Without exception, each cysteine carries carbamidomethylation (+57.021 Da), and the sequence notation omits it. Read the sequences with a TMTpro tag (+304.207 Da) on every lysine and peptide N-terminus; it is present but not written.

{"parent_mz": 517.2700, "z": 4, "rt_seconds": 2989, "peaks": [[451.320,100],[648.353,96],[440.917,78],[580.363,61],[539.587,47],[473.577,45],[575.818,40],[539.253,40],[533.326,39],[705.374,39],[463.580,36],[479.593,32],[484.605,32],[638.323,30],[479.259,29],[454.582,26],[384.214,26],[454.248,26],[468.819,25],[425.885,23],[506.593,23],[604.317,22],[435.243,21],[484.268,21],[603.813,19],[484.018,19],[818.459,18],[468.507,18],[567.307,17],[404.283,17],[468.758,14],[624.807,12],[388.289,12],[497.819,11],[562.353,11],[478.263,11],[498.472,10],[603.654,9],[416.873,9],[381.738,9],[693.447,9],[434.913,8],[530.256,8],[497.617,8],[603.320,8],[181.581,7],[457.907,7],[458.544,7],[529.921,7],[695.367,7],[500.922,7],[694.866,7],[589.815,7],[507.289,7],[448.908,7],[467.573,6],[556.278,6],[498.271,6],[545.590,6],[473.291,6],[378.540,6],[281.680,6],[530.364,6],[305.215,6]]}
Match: VEDGIHNHS[Phospho]LEK
Match probability: 0.99
Could also be: none found
Calculated mass: 2065.0491 Da; From protein: Suppressor of forked domain-containing protein (PF3D7_0526500, Q8I3K0); Protein positions: 562-573; Observed mass: 2065.051 Da; Order not fixed by the main ion series: N7-H8
Annotation: {"y_1": 451.320, "y_2": 580.363, "y_3": 693.447, "y_6^2": 556.278, "y_7^2": 624.807, "y_7^3": 416.873, "y_9^3": 473.577, "b_1": 404.283, "b_2": 533.326, "b_3": 648.353, "b_4": 705.374, "b_5": 818.459, "b_6^2": 478.263, "b_8^2": 603.813, "b_9^3": 458.544, "b_11^3": 539.253, "y_2-H2O": 562.353, "y_2-H2O^2": 281.680, "y_4-H3PO4^2": 381.738, "y_6-H3PO4^2": 507.289, "y_7-H3PO4^2": 575.818, "b_9-H3PO4^2": 638.323, "b_10-H3PO4^2": 694.866, "cleaved tag": 305.215, "b_11^3 13C": 539.587, "b_8^2 13C": 604.317, "b_10-H3PO4^2 13C": 695.367}

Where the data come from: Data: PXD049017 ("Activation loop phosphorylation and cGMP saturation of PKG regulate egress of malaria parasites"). organism=Plasmodium falciparum 3D7. The study examines how stimulation loop phosphorylation (T695) and cGMP binding regulate the Plasmodium falciparum cGMP-dependent protein kinase PKG during egress. Schizonts from a PKG-GFP control line and rapamycin-treated T695A and T695E mutant lines were synchronised with compound 2, released for 15 minutes, and profiled by TMTpro 18-plex phosphoproteomics. All conditions are mixed in each run. Experimental condition: strain: 3D7; material: schizonts; treatment: compound 2 for 2 h then washout for 15 min; extract: phosphopeptides (SMOAC TiO2 and Fe-NTA), high pH reversed-phase fraction; tmt mix: PKG-GFP control, pkg T695A and pkg T695E lines (rapamycin treated), 3 biological x 2 technical replicates; fraction: 4. Proteolysis was carried out with trypsin. Setup: Orbitrap Eclipse, CID.